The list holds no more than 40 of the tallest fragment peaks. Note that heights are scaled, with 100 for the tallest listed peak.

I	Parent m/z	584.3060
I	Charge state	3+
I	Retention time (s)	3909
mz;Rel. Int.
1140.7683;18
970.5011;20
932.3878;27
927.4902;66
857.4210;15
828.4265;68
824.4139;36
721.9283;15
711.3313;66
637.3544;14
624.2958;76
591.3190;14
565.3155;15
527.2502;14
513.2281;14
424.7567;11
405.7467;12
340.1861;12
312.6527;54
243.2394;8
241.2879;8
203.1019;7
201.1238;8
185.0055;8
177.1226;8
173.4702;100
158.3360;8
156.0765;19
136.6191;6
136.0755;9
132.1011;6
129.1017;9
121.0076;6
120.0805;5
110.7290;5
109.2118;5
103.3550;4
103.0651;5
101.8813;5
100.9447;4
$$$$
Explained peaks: 156.0765 y1, 527.2502 y4, 624.2958 y5, 312.6527 y5^2, 711.3313 y6, 824.4139 y7, 828.4265 b7, 927.4902 b8, 201.1238 IS internal, 340.1861 PEL internal
Peptide matches:
1) WEKEIAAVISPELEH (confidence 90%)
Mods: none; Calculated monoisotopic mass: 1749.8938 Da; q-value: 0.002; Species: Homo sapiens; Neutral mass: 1749.896 Da

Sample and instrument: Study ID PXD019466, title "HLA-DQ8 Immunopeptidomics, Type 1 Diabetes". Sample source (organism): Homo sapiens. Conditions of this sample: material: B lymphoblastoid cells (EBV-transformed), HLA-DQ8 immunopurified peptides; extract: anti-HLA-DQ immunoaffinity, acid elution. Take into account that no protease digestion was applied to these peptides. The instrument was Orbitrap Fusion.